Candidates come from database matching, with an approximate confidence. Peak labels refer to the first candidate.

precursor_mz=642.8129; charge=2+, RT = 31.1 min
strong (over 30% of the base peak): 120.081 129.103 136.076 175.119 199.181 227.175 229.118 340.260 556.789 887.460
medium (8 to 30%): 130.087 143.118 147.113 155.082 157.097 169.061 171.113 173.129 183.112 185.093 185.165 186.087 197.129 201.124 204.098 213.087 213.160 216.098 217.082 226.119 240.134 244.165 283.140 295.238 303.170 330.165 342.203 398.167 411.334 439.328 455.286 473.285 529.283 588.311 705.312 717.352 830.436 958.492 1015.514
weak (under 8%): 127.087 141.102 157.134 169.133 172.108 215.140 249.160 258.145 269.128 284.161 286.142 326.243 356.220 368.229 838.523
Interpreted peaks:
- 175.119: y1
- 473.285: y4
- 588.311: y5
- 717.352: y6
- 830.436: y7
- 887.460: y8
- 958.492: y9
- 1015.514: y10
- 556.789: y11 2+
- 398.167: b5
Candidate sequences:
1. GDPGAGLEDNLAR, probability 99%
Modifications: none
Molecular formula: C52H85N17O21
Matched intensity: 17%
Bond coverage: 9 of 12
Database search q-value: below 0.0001
Observed mass: 1283.611 Da
Termini: one end was not made by the enzyme
Order not fixed by the main ion series: G1-D2, N10-A12

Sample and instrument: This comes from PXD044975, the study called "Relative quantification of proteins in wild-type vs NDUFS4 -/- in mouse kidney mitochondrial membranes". Organism(s): Mus musculus. Experimental condition: material: kidney mitochondrial membranes; genotype: wild type; health: healthy; time: age 4-5 weeks. Protease used: trypsin. Fragmentation was carried out by HCD, with Q Exactive HF as the instrument.